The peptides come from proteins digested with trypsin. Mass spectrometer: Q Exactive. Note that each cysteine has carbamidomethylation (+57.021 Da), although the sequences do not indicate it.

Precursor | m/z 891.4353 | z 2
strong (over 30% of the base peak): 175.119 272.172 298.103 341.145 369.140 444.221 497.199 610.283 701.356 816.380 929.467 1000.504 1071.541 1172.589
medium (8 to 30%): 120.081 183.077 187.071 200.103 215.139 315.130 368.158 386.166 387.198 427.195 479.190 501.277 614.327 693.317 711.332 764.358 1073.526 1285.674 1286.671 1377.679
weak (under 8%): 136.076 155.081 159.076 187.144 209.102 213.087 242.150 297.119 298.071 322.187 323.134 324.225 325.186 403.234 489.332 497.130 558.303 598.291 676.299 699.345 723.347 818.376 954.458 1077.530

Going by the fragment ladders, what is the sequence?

Precursor: m/z 891.4353; charge: 2+; neutral mass: 1780.856 Da.

The y ladder begins at 19.018 (water plus a proton) and is read from the C-terminus:
y1 175.119: +156.101 = R
y3 387.198: +212.079 = a mass that would fit D + P
y4 444.221: +57.023 = G
y6 614.327: +170.106 = a mass that would fit A + V, or G + L/I
y7 701.356: +87.029 = S
y8 816.380: +115.024 = D
y9 929.467: +113.087 = L/I
y10 1000.504: +71.037 = A
y11 1071.541: +71.037 = A
y12 1172.589: +101.048 = T
y13 1285.674: +113.085 = L/I
End of the y ladder to MH+: 496.19 = a gap of unknown composition

b ladder from the N-terminus, baseline proton = 1.007:
b? 183.077: +182.070 = a gap of unknown composition
b? 298.103: +115.026 = D
b? 369.140: +71.037 = A
b? 497.199: +128.059 = Q
b? 610.283: +113.084 = L/I
b? 711.332: +101.049 = T

The steps fix (182.070 Da)DAQLTAALDS(170.106 Da)G(212.079 Da)R, where a mass stands for residues that they leave open. Mass does not tell L from I, so L stands for either.

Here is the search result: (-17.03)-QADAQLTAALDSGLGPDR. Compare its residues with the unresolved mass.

Gap 182.070 -> (-17.03)-QA (182.069)
Gap 170.106 -> GL (170.106)
Gap 212.079 -> PD (212.080)
Its calculated mass is 1780.859 Da, and the precursor gives 1780.856.

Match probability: 99%
Annotated peaks:
155.081 a2
159.076 AD-CO internal
175.119 y1
183.077 b2
187.071 AD internal
187.144 LT-CO internal
200.103 AQ internal
213.087 PD internal
215.139 LT internal
242.150 QL internal
298.103 b3
315.130 DAQ internal
325.186 GLGP internal
341.145 a4
369.140 b4
386.166 ADAQ internal
387.198 y3
427.195 y4-NH3
444.221 y4
479.190 b5-H2O
497.199 b5
610.283 b6
614.327 y6
693.317 b7-H2O
701.356 y7
711.332 b7
764.358 b8-H2O
816.380 y8
929.467 y9
1000.504 y10
1071.541 y11
1172.589 y12
1285.674 y13
1286.671 y13 iso1